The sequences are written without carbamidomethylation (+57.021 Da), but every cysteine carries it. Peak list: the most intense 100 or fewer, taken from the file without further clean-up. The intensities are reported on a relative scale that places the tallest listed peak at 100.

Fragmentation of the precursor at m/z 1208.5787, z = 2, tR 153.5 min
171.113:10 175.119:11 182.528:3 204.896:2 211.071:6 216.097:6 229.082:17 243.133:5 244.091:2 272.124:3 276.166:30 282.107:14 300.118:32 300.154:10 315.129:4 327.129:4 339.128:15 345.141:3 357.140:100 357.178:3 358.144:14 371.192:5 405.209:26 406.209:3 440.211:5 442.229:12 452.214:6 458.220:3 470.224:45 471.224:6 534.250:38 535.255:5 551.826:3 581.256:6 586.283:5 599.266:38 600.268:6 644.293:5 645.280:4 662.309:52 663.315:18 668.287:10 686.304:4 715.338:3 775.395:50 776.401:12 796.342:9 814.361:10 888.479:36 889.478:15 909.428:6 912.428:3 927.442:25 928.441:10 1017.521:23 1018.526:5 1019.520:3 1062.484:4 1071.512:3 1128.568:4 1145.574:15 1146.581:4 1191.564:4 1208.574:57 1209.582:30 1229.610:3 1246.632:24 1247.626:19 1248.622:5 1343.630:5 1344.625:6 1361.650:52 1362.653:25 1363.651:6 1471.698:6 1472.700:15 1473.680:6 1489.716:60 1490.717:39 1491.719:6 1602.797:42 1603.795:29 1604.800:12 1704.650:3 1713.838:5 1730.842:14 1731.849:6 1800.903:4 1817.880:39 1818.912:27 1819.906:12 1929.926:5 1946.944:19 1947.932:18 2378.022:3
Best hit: [Acetyl]-DAAGLESQLQDTQELLQEETR
ID confidence: likely
Peak assignments: internal GL 171.113; y1 175.119; b2-H2O 211.071; internal SQ 216.097; b2 229.082; internal LE 243.133; internal QD 244.091; a3 272.124; y2 276.166; b3-H2O 282.107; b3 300.118; internal GLE 300.154; internal ESQ-H2O 327.129; b4-H2O 339.128; internal ESQ 345.141; b4 357.140; internal LQD 357.178; b4 iso1 358.144; internal QEL 371.192; y3 405.209; y3 iso1 406.209; a5 442.229; b5-H2O 452.214; b5 470.224; b5 iso1 471.224; y4 534.250; y4 iso1 535.255; b6-H2O 581.256; b6 599.266; b6 iso1 600.268; y5-H2O 644.293; y5-NH3 645.280; y5 662.309; y5 iso1 663.315; b7-H2O 668.287; b7 686.304; y6 775.395; y6 iso1 776.401; b8-H2O 796.342; b8 814.361; y7 888.479; y7 iso1 889.478; b9-H2O 909.428; b9 927.442; b9 iso1 928.441; y8 1017.521; y8 iso1 1018.526; y9 1145.574; y9 iso1 1146.581; p²⁺ 1208.574; y10-NH3 1229.610; y10 1246.632; y10 iso1 1247.626; y10 iso2 1248.622; y11-H2O 1343.630; y11-NH3 1344.625; y11 1361.650; y11 iso1 1362.653; y11 iso2 1363.651; y12-H2O 1471.698; y12-NH3 1472.700; y12 1489.716; y12 iso1 1490.717; y12 iso2 1491.719; y13 1602.797; y13 iso1 1603.795; y13 iso2 1604.800; y14-NH3 1713.838; y14 1730.842; y14 iso1 1731.849; y15 1817.880; y16 1946.944; y16 iso1 1947.932

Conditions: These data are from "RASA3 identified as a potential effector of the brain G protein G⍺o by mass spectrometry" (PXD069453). Sample source (organism): Mus musculus. Experimental condition: material: whole brain lysate immunoprecipitate; treatment: anti-Gαo IP, GTPγS; dose: 100 µM nucleotide; extract: gel plug in-gel tryptic digest. The protease used was trypsin. The fragmentation method was HCD, and the measurements were made on Q Exactive Plus.